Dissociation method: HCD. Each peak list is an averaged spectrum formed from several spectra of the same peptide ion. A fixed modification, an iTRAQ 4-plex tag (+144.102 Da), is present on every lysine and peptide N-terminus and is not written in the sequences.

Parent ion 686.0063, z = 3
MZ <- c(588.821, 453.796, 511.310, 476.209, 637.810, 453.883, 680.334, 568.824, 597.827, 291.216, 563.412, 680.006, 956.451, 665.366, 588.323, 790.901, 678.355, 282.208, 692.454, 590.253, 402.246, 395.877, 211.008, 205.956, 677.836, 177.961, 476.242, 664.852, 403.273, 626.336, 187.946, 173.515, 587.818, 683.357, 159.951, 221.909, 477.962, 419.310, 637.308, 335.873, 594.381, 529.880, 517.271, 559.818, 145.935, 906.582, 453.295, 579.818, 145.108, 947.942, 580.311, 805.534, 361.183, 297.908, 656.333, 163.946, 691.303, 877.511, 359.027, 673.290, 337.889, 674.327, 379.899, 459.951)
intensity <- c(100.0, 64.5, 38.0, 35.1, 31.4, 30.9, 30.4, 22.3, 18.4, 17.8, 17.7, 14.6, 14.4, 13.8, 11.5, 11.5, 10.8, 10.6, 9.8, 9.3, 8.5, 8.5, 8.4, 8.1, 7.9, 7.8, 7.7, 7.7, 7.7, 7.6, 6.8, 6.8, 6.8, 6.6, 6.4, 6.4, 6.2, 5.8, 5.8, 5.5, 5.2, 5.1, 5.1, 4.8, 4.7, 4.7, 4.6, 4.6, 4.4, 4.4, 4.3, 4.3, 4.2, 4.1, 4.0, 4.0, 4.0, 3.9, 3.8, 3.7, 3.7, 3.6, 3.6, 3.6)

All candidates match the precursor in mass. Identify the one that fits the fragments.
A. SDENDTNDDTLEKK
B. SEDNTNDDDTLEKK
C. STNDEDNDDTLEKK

(B)

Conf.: very strong
Peak annotations: y5++ (453.796) | y6++ (511.310) | b3 (476.209) | precursor-NH3+++ (680.334) | y7++ (568.824) | y1 (291.216) | y2 (563.412) | precursor-H2O+++ (680.006) | y11++ (790.901) | y2++ (282.208) | y3 (692.454) | b4 (590.253) | internal EK (402.246) | y4++ (403.273) | y8++ (626.336) | y9++ (683.357) | y7-H2O++ (559.818) | y5 (906.582) | intact tag (145.108) | y4 (805.534) | b2 (361.183) | b5 (691.303) | b5-H2O (673.290)